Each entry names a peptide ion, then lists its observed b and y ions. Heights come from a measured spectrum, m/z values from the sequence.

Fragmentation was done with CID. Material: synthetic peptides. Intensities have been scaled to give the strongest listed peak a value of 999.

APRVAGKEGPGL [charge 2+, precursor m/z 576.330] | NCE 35
> 169.097   4 b2
> 189.123   20 y2
> 286.176   538 y3
> 325.198   349 b3
> 329.182   4 y7++
> 340.714   21 b7++
> 343.198   397 y4
> 364.701   1 y8++
> 405.235   29 b8++
> 414.235   5 y9++
> 424.267   113 b4
> 433.746   52 b9++
> 472.240   92 y5
> 482.272   133 b10++
> 492.285   390 y10++
> 495.304   292 b5
> 510.783   320 b11++
> 540.812   162 y11++
> 552.325   168 b6
> 600.335   61 y6
> 657.357   192 y7
> 680.420   999 b7
> 728.394   177 y8
> 809.463   787 b8
> 827.462   233 y9
> 866.484   746 b9
> 963.537   5 b10
> 983.563   19 y10
> 1020.559   6 b11
> 1080.616   6 y11

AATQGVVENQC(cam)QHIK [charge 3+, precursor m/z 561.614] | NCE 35
> 199.132   9 y3++
> 244.129   69 b3
> 260.197   21 y2
> 343.176   7 y5++
> 372.188   39 b4
> 397.256   50 y3
> 407.205   12 y6++
> 429.209   22 b5
> 464.227   129 y7++
> 525.314   42 y4
> 528.278   104 b6
> 528.748   104 y8++
> 578.282   186 y9++
> 627.817   133 y10++
> 656.327   913 y11++
> 685.345   29 y5
> 712.323   77 b13++
> 720.357   385 y12++
> 756.389   42 b8
> 768.865   30 b14++
> 770.880   999 y13++
> 806.399   44 y14++
> 813.404   22 y6
> 870.432   23 b9
> 927.447   4 y7
> 998.490   2 b10
> 1155.557   3 y9

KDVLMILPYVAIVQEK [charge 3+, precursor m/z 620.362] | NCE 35
> 202.611   1 y3++
> 244.129   4 b2
> 252.145   2 y4++
> 276.155   31 y2
> 294.165   1 b5++
> 308.687   9 y5++
> 343.198   5 b3
> 344.205   15 y6++
> 350.707   17 b6++
> 393.740   61 y7++
> 404.214   147 y3
> 407.249   85 b7++
> 455.775   84 b8++
> 456.282   84 b4
> 475.271   8 y8++
> 503.282   341 y4
> 523.798   999 y9++
> 537.307   101 b9++
> 580.340   135 y10++
> 586.841   352 b10++
> 587.322   326 b5
> 616.366   20 y5
> 678.902   369 b12++
> 687.404   455 y6
> 700.406   306 b6
> 702.402   37 y12++
> 728.436   249 b13++
> 786.472   103 y7
> 792.465   65 b14++
> 813.490   469 b7
> 856.986   77 b15++
> 910.543   5 b8
> 949.535   41 y8
> 1046.588   207 y9
> 1073.606   87 b9
> 1159.672   6 y10
> 1172.675   22 b10
> 1243.712   28 b11
> 1272.756   1 y11
> 1356.796   1 b12

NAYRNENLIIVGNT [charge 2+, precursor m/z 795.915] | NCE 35
> 234.108   18 y2
> 291.130   39 y3
> 349.151   17 b3
> 390.198   290 y4
> 488.236   45 b8++
> 503.282   340 y5
> 505.252   40 b4
> 544.778   282 b9++
> 601.320   749 b10++
> 616.366   167 y6
> 619.295   50 b5
> 650.854   699 b11++
> 679.365   313 b12++
> 703.375   122 y12++
> 729.451   95 y7
> 736.386   444 b13++
> 738.894   41 y13++
> 748.337   92 b6
> 843.493   21 y8
> 862.380   65 b7
> 972.536   10 y9
> 975.464   325 b8
> 1086.579   27 y10
> 1088.548   999 b9
> 1201.632   939 b10
> 1242.680   18 y11
> 1300.701   621 b11
> 1357.722   134 b12
> 1405.743   13 y12

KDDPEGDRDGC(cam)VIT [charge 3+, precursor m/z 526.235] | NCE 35
> 180.082   1 b3++
> 233.150   30 y2
> 244.129   3 b2
> 293.129   1 b5++
> 332.218   6 y3
> 359.156   24 b3
> 379.154   2 b7++
> 456.209   4 b4
> 457.204   23 b8++
> 468.216   7 y8++
> 492.249   25 y4
> 514.718   301 b9++
> 543.228   6 b10++
> 549.270   7 y5
> 561.248   1 y10++
> 585.251   10 b5
> 623.244   72 b11++
> 642.273   9 b6
> 664.297   23 y6
> 667.288   52 y12++
> 672.778   490 b12++
> 724.802   40 y13++
> 729.320   999 b13++
> 757.300   4 b7
> 820.398   2 y7
> 913.401   1 b8
> 935.425   1 y8
> 1028.428   1 b9
> 1085.449   1 b10
> 1121.489   1 y10